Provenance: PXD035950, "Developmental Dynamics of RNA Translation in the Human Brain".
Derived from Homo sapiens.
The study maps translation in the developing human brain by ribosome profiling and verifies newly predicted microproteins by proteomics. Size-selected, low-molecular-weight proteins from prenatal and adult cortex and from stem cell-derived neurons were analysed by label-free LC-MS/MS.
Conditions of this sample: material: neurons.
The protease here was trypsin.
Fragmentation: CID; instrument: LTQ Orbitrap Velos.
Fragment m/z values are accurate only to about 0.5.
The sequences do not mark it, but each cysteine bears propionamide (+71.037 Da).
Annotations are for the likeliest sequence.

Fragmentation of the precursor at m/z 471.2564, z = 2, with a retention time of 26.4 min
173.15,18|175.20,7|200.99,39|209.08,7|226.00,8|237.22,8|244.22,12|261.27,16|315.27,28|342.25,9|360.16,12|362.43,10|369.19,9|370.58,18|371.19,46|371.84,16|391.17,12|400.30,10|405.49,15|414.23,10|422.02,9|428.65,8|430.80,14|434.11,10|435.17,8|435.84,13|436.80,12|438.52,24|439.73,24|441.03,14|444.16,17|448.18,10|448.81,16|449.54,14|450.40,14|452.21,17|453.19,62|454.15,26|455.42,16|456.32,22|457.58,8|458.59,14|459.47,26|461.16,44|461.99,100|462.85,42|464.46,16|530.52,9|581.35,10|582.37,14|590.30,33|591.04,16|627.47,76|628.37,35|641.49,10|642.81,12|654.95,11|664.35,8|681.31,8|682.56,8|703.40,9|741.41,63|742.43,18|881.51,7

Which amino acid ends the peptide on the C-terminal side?
Lysine, symbol K.

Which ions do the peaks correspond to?
ion	m/z
y2	261.27
y3	360.16
y4 2+	237.22
y5	530.52
y6	627.47
y7	741.41
y7 2+	371.19
y8 2+	435.84
b2	200.99
b3	315.27
b6	582.37
b7	681.31
y3-H2O	342.25
y4-NH3	456.32
b5-NH3	452.21
b7-NH3	664.35
a2	173.15
parent-H2O 2+	461.99
y6 isotope	628.37
y7 isotope	742.43

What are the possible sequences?
1. AENPGLVNK, secure, 99%

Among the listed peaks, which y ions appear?
y2, y3, y4, y5, y6, y7 and y8.

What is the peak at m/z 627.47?
m/z 627.47, ion y6, the last 6 residues (PGLVNK), charge 1+.

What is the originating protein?
Glycine cleavage system H protein, mitochondrial (GCSH, P23434), residues 128 to 136.